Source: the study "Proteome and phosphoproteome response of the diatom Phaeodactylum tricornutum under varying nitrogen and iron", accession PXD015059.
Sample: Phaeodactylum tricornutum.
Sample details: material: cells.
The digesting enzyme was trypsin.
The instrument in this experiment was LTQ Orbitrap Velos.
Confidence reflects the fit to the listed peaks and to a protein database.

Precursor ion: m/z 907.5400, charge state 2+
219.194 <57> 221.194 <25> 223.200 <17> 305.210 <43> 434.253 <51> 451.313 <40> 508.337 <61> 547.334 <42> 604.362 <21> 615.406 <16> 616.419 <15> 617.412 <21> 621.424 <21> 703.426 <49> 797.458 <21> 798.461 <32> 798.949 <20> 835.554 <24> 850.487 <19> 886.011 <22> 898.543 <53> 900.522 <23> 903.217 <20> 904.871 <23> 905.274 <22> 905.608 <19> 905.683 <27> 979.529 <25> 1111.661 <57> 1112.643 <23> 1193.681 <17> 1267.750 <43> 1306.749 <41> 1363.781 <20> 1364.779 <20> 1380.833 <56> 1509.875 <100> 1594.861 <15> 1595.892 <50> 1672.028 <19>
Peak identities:
  305.210 whole tag
  434.253 b1
  451.313 y1
  508.337 y2
  547.334 b2
  604.362 b3
  621.424 y3
  703.426 b4
  835.554 y5
  850.487 b5
  898.543 precursor-H2O++
  979.529 b6
  1111.661 y7
  1193.681 b8
  1267.750 y9
  1306.749 b9
  1363.781 b10
  1364.779 b10 isotope
  1380.833 y10
Best hit: [iTRAQ8plex]-ELGVFETLIGK[iTRAQ8plex] - 99%
Chemical formula: C70[13C]14H140N18[15N]2O23; Calculated monoisotopic mass: 1813.0811 Da; Error: -8.6 ppm; Share of listed intensity explained: 55%; Backbone bonds with an ion: 9 of 10; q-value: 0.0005; Protein match: T-complex protein 1 subunit epsilon (PHATRDRAFT_21430, B7G2T8); Location: 505-515; Protein's organism: Phaeodactylum tricornutum